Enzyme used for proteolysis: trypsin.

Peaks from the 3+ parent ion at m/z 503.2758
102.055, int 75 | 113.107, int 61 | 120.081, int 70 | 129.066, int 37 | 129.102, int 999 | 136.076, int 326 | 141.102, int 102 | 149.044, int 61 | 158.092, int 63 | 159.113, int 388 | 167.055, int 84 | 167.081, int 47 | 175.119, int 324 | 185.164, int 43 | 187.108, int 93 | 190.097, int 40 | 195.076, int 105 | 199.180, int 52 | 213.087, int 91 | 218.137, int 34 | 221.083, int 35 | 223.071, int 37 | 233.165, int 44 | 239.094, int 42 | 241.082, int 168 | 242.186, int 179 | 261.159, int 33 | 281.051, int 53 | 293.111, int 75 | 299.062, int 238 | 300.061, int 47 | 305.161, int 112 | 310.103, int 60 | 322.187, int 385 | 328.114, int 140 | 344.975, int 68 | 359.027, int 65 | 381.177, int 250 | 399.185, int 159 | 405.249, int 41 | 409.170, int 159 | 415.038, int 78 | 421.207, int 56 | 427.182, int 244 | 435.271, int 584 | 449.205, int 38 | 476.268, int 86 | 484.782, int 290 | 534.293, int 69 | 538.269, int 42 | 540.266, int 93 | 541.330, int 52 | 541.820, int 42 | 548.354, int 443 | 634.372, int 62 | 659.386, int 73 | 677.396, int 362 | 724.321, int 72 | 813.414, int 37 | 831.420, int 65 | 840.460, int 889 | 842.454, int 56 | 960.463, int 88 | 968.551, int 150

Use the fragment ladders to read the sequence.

The precursor's neutral mass is 1506.806 Da, given m/z 503.2758 and charge 3+.

y ladder, read from the C-terminal end, beginning with water plus a proton (19.018):
y1 175.119: +156.101 = R
y2 322.187: +147.068 = F
y3 435.271: +113.084 = L/I
y4 548.354: +113.083 = L/I
y5 677.396: +129.042 = E
y6 840.460: +163.064 = Y
y7 968.551: +128.091 = K
Delta mass, final y ion to intact peptide (MH+): 539.26 = a gap (residues unknown)

With a proton (1.007) as the starting point, the b ladder from the N-terminus reads:
b 241.082: +240.075 = a gap (residues unknown)
b 328.114: +87.032 = S
b 427.182: +99.068 = V
b 540.266: +113.084 = L/I
b 831.420: +291.154 = possibly K + Y
b 960.463: +129.043 = E

Putting the steps together: <240.075>SVLKYELLFR. This is not a full sequence. L stands for leucine or isoleucine, which have the same mass.

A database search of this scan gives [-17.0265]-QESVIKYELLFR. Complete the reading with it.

- [-17.0265]-QE: calculated 240.075, observed 240.075
Total: 1506.808 Da calculated, 1506.806 Da from the precursor.

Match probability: 0.99
Assigned peaks: imm E (102.055); imm F (120.081); imm Y (136.076); y1-NH3 (158.092); int. SV-CO (159.113); y1 (175.119); int. SV (187.108); a2 (213.087); y3++ (218.137); b2-H2O (223.071); int. LF-CO (233.165); b2 (241.082); int. IK (242.186); int. LF (261.159); int. YE (293.111); y2-NH3 (305.161); b3-H2O (310.103); y2 (322.187); b3 (328.114); a4 (399.185); int. IKY (405.249); b4-H2O (409.170); int. KYE (421.207); b4 (427.182); y3 (435.271); y7-NH3++ (476.268); y7++ (484.782); int. IKYE (534.293); b5 (540.266); y8++ (541.330); y4 (548.354); y10++ (634.372); y5-H2O (659.386); y5 (677.396); b7-H2O (813.414); b7 (831.420); y6 (840.460); b8 (960.463); y7 (968.551)